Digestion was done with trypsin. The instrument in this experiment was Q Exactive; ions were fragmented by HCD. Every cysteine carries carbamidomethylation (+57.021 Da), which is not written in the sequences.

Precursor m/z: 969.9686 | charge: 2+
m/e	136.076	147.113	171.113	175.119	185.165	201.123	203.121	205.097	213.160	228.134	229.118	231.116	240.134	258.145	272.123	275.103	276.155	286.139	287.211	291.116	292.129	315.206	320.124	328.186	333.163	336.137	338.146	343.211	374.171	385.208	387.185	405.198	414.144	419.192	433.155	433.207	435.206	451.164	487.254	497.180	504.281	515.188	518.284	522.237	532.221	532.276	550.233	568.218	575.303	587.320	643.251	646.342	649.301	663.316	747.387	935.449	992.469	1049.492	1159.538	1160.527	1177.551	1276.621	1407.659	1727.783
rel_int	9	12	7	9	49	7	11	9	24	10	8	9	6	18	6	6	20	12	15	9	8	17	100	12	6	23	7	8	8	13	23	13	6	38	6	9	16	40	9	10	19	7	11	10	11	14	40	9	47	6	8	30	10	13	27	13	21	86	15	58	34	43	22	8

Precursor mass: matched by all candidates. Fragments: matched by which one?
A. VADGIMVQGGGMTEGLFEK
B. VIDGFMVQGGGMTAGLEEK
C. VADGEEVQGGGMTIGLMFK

Which one? B, VIDGFMVQGGGMTAGLEEK. Count the b and y ions that match: 4 for A, 18 for B and 3 for C.

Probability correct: 99%
Assigned peaks:
mz,ion
147.113,y1
171.113,internal GL
185.165,a2
201.123,internal ID-CO
203.121,internal MV-CO
205.097,internal GF
213.160,b2
228.134,internal VQ
229.118,internal ID
231.116,internal MV
258.145,y2-H2O
276.155,y2
286.139,internal IDG
320.124,internal DGF
328.186,b3
336.137,internal GFM
385.208,b4
387.185,y3-H2O
405.198,y3
433.207,internal IDGF
435.206,internal GFMV
451.164,internal DGFM
504.281,a5
518.284,y4
532.276,b5
575.303,y5
646.342,y6
663.316,b6
747.387,y7
935.449,y9
992.469,y10
1049.492,y11
1159.538,y12-H2O
1160.527,y12-NH3
1177.551,y12
1276.621,y13
1407.659,y14